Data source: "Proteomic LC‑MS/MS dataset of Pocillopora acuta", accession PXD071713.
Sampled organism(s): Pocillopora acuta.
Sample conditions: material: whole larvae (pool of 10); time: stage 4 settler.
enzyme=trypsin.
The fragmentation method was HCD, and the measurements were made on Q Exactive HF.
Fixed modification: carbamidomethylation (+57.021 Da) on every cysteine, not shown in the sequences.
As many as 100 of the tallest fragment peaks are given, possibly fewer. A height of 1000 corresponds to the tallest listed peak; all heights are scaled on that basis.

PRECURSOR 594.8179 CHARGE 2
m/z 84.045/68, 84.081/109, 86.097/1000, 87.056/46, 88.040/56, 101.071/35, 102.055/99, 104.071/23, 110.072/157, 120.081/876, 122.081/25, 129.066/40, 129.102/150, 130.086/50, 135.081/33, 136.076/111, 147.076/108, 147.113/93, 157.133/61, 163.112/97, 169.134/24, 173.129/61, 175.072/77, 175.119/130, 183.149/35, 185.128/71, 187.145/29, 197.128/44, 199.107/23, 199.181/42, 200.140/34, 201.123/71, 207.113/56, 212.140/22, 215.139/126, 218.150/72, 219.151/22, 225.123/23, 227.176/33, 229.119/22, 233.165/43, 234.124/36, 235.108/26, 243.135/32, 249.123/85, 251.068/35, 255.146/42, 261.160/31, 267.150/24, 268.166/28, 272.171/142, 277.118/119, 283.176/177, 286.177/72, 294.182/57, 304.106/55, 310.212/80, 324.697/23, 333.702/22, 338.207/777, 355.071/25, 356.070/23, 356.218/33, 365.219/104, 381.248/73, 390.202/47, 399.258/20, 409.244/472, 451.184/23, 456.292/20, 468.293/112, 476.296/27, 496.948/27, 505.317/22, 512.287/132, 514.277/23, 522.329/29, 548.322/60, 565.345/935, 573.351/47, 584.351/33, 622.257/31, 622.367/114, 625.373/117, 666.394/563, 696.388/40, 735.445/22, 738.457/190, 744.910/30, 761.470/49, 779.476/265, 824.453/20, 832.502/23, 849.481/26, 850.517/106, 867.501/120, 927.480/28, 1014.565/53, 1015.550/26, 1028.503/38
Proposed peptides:
  SSFELIFFAK (99%)
Mods: none
Precursor mass error: -1.2 ppm
Intensity explained: 43%
Cleavage: one end was not made by the enzyme
Residues the ladder does not order: none
Peaks accounted for:
84.045 immonium E-H2O
84.081 immonium K-NH3
86.097 immonium L/I
102.055 immonium E
120.081 immonium F
129.102 y1-H2O
130.086 y1-NH3
147.076 a2
147.113 y1
175.072 b2
200.140 y2-H2O
201.123 y2-NH3
218.150 y2
338.207 int ELI-H2O
356.218 int ELI
365.219 y3
390.202 int FEL
451.184 b4
512.287 y4
625.373 y5
738.457 y6
849.481 y7-H2O
867.501 y7
1014.565 y8